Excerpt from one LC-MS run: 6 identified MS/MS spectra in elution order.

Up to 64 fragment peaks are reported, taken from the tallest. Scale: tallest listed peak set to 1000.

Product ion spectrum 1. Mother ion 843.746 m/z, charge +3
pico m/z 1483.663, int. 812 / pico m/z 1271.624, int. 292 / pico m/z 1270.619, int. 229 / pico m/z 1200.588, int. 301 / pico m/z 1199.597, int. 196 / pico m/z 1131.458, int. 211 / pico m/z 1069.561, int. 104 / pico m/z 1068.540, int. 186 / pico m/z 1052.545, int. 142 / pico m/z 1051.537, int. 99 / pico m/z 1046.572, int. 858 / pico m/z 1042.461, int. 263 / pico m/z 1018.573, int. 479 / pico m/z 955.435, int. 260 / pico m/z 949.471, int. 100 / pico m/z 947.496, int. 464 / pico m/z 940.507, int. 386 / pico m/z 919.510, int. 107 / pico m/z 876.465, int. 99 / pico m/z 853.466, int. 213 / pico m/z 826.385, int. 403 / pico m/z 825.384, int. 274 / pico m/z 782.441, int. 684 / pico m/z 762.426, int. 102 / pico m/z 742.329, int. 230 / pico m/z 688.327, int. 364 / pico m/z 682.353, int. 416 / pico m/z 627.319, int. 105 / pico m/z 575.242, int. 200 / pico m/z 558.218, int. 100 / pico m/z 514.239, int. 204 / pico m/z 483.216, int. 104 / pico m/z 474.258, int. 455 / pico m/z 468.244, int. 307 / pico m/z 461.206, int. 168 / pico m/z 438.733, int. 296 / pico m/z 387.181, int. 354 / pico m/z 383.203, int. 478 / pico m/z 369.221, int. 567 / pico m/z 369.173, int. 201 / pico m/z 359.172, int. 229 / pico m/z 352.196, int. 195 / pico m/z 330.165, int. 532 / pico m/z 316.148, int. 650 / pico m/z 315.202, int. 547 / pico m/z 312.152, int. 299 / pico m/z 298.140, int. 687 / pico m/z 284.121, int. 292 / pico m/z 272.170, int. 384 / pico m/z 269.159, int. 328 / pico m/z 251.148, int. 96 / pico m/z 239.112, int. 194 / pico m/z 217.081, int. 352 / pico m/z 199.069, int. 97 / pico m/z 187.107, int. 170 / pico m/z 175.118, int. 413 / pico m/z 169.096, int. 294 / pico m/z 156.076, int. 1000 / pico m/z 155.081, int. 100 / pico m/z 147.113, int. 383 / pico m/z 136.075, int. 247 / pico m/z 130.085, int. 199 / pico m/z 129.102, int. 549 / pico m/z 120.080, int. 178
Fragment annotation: 175.118 = y1; 272.170 = y2; 369.221 = y3; 682.353 = y6; 955.435 = y9; 1042.461 = y10; 1483.663 = y15; 742.329 = y15++; 762.426 = b8; 876.465 = b9; 438.733 = b9++; 947.496 = b10; 474.258 = b10++; 1046.572 = b11; 352.196 = y3-NH3; 919.510 = a10; 1018.573 = a11; 284.121 = internal-PGE
Candidate: RPGGPSPLNAVPGESASGSEPSEPPR (90%)
Another precursor seems to contribute: VSEVAMQSAPLEQPAK (2+, m/z 842.93): 147.113 = y1; 187.107 = b2; 315.202 = y3; 316.148 = b3; 782.441 = y7; 940.507 = y9; 1199.597 = y11

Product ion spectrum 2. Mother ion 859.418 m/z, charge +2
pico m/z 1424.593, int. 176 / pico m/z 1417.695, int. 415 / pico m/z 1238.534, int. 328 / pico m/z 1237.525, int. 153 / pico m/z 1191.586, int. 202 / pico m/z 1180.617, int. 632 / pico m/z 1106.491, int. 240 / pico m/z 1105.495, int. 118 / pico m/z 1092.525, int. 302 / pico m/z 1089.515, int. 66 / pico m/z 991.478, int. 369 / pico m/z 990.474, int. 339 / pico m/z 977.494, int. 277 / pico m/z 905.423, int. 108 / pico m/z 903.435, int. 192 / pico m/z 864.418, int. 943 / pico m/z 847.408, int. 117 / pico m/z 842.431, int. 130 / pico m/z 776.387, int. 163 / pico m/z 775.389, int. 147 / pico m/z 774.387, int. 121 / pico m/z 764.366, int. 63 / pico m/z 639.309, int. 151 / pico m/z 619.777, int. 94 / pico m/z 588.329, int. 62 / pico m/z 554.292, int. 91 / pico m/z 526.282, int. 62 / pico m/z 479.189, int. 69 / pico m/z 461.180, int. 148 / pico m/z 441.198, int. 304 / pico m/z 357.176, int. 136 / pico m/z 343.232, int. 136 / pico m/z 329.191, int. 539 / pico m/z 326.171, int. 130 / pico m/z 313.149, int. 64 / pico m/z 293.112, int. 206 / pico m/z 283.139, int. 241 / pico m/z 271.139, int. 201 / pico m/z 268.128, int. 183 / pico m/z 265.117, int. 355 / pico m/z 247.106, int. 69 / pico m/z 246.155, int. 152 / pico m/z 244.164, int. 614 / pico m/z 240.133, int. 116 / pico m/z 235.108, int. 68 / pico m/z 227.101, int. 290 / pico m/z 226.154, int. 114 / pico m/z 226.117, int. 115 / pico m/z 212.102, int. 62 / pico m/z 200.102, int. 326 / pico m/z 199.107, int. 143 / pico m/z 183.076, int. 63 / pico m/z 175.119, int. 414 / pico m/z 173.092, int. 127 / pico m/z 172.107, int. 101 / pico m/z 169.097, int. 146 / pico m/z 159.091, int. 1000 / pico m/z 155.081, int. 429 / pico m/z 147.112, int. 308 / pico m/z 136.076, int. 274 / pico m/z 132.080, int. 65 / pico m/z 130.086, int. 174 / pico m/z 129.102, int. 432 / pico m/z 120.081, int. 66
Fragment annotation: 147.112 = y1; 639.309 = y6; 864.418 = y8; 977.494 = y9; 1092.525 = y10; 1191.586 = y11; 1417.695 = y13; 173.092 = b2; 129.102 = y1-H2O; 130.086 = y1-NH3; 847.408 = y8-NH3; 764.366 = y14-H2O++; 155.081 = b2-H2O; 283.139 = b3-H2O; 313.149 = internal-PQS; 326.171 = internal-PEV; 441.198 = internal-PEVD; 120.081 = immonium F
Candidate: ATQPEVDLPQSSGNFK (99%)

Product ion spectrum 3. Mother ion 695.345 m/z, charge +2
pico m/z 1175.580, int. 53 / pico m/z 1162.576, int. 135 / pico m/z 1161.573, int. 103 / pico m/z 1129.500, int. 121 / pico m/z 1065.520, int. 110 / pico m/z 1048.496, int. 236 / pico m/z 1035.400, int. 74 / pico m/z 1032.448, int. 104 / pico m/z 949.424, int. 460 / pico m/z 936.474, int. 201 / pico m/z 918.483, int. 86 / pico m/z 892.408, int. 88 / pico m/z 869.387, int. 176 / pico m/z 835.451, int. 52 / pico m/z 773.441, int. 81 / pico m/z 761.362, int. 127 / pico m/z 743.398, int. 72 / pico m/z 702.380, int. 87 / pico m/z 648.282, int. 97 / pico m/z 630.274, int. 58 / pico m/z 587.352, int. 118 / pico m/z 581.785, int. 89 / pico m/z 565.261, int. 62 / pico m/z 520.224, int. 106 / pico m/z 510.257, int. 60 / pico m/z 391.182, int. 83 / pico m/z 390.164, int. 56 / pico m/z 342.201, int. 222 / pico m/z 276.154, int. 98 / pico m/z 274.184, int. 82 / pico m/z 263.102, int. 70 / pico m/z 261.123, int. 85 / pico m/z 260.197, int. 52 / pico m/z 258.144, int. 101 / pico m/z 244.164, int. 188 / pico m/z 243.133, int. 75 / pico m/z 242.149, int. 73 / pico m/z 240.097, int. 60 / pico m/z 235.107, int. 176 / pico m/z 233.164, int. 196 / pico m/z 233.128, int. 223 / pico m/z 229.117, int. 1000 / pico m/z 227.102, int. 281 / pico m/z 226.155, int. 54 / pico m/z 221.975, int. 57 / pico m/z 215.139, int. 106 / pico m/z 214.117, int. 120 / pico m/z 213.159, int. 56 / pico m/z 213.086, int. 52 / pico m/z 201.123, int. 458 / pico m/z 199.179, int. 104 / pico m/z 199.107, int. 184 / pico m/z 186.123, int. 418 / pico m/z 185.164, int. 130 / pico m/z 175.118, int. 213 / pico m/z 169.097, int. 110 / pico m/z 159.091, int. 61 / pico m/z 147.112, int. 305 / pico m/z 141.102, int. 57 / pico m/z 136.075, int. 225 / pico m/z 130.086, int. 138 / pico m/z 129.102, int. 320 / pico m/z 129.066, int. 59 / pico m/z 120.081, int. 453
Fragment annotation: 147.112 = y1; 276.154 = y2; 391.182 = y3; 520.224 = y4; 648.282 = y5; 761.362 = y6; 892.408 = y7; 949.424 = y8; 1048.496 = y9; 1161.573 = y10; 229.117 = b2; 342.201 = b3; 129.102 = y1-H2O; 130.086 = y1-NH3; 258.144 = y2-H2O; 630.274 = y5-H2O; 201.123 = a2; 1162.576 = y10 iso1
Candidate: VEIVGMLQEDEK (99%)

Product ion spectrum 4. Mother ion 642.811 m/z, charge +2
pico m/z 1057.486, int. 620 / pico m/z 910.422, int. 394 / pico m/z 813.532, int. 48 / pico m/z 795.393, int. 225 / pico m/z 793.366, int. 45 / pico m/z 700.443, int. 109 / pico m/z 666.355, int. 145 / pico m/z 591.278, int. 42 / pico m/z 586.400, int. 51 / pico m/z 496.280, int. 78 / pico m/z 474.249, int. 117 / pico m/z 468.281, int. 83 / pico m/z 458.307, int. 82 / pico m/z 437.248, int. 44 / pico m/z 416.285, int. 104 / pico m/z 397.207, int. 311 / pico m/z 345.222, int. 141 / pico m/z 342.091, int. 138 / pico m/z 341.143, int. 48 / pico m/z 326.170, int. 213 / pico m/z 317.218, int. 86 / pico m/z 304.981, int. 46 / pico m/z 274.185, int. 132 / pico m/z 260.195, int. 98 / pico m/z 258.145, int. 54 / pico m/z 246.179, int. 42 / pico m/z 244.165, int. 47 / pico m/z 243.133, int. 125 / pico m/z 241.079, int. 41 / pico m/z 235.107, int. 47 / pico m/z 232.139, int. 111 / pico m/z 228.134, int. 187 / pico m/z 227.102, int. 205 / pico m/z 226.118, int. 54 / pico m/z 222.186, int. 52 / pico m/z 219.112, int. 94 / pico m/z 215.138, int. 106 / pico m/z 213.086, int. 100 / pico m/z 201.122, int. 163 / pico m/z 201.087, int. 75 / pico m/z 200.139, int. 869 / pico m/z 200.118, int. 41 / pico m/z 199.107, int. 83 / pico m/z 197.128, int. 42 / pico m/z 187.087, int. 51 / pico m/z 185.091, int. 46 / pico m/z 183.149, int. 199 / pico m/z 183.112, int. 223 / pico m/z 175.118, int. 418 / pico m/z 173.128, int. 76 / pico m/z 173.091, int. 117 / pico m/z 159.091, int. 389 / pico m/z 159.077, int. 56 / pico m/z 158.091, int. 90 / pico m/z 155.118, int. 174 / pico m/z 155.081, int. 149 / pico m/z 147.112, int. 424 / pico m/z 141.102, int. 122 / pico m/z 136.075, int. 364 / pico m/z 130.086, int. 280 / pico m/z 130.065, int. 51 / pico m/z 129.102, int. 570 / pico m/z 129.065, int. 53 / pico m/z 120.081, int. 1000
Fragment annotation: 175.118 = y1; 274.185 = y2; 437.248 = y3; 666.355 = y5; 795.393 = y6; 910.422 = y7; 1057.486 = y8; 228.134 = b2; 158.091 = y1-NH3; 200.139 = a2; 120.081 = immonium F; 136.075 = immonium Y
Candidate: NLFDETQYVR (99%)

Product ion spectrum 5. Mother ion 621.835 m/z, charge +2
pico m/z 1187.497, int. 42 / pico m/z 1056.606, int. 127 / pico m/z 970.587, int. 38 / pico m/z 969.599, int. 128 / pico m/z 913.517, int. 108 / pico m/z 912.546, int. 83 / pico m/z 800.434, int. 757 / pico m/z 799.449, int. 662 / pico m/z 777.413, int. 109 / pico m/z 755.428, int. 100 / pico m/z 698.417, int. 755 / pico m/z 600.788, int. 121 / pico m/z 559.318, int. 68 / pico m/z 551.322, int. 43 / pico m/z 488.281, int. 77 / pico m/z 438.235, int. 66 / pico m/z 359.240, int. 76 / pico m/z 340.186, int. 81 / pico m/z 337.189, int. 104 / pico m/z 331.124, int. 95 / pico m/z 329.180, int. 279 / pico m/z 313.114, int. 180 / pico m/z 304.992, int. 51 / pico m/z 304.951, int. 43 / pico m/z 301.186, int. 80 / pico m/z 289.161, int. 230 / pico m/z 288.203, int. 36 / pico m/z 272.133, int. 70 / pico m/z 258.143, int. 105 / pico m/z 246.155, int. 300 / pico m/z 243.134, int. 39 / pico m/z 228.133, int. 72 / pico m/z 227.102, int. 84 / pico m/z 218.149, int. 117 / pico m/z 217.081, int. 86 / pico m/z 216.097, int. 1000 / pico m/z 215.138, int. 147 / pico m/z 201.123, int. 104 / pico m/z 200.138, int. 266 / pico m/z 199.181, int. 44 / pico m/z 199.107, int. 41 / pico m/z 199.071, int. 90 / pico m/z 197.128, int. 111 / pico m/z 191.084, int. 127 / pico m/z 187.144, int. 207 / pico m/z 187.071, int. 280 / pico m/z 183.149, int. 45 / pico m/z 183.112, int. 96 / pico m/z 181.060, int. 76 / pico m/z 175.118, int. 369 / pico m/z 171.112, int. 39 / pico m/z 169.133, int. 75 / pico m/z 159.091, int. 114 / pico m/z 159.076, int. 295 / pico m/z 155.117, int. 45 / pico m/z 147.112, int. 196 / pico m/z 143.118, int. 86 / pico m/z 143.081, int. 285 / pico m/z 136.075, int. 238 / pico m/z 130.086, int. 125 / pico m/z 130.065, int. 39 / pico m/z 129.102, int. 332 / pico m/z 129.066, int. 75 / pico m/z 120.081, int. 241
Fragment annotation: 175.118 = y1; 246.155 = y2; 359.240 = y3; 488.281 = y4; 698.417 = y6; 912.546 = y8; 1056.606 = y10; 187.071 = b2; 331.124 = b4; 313.114 = b4-H2O; 159.076 = a2; 216.097 = internal-ASG; 258.143 = internal-SGL; 329.180 = internal-ASGL; 340.186 = internal-PLE
Candidate: DASGLTPLELAR (99%)

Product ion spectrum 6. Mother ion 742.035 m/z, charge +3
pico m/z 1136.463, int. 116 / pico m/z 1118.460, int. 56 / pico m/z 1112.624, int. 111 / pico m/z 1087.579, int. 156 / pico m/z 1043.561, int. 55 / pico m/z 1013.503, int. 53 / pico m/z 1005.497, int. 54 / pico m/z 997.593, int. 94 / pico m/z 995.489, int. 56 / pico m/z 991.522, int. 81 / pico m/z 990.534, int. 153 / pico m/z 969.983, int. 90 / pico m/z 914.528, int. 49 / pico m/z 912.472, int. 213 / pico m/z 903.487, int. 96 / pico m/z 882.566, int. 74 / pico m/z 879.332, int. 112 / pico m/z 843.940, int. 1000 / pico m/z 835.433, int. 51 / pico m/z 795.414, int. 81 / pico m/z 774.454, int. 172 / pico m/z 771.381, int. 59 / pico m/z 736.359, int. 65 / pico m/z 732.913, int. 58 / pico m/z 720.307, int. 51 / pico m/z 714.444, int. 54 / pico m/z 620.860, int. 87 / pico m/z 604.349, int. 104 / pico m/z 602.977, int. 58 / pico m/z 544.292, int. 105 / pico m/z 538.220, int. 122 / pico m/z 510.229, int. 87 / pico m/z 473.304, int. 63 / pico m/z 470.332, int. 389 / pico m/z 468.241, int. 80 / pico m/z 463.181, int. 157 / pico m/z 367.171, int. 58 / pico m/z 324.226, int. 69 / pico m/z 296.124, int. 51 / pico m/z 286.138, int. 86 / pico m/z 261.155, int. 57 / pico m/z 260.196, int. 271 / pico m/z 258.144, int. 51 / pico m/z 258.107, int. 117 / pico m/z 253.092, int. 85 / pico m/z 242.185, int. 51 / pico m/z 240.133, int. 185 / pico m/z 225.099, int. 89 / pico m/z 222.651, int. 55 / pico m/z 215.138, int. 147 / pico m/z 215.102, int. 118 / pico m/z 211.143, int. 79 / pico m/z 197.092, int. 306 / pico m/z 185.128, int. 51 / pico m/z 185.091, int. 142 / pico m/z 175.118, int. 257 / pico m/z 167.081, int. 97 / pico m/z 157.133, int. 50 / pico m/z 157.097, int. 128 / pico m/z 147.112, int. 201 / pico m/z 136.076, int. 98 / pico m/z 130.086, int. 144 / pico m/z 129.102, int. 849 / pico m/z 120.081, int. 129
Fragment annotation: 175.118 = y1; 714.444 = y6; 914.528 = y8; 1043.561 = y9; 795.414 = y14++; 843.940 = y15++; 912.472 = y16++; 969.983 = y17++; 1005.497 = y18++; 215.102 = b2; 286.138 = b3; 538.220 = b5; 720.307 = b13++; 835.433 = y15-NH3++; 197.092 = b2-H2O; 258.144 = a3; 510.229 = a5; 736.359 = prec-NH3+++; 258.107 = internal-AAD; 120.081 = immonium F
Candidate: (+42.01)-TAADHPAFGRDEEAALLLER (99%)
Another precursor seems to contribute: EKPSYDTEADPSEGLMNVLK (3+, m/z 741.68): 147.112 = y1; 260.196 = y2; 473.304 = y4; 604.349 = y5; 774.454 = y7; 903.487 = y8; 1087.579 = y10; 1136.463 = b10

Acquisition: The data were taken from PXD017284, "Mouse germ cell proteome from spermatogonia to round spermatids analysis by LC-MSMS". The specimen is from Mus musculus. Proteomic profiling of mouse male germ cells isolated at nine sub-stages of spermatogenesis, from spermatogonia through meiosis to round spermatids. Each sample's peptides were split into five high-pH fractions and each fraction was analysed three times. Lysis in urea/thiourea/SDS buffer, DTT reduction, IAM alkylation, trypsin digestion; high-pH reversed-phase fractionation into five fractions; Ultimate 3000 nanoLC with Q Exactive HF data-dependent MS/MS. Sample conditions: material: male germ cells; fraction: fraction 1. The peptides result from digestion with trypsin. Peptides were fragmented with HCD and the spectra were recorded on Q Exactive HF.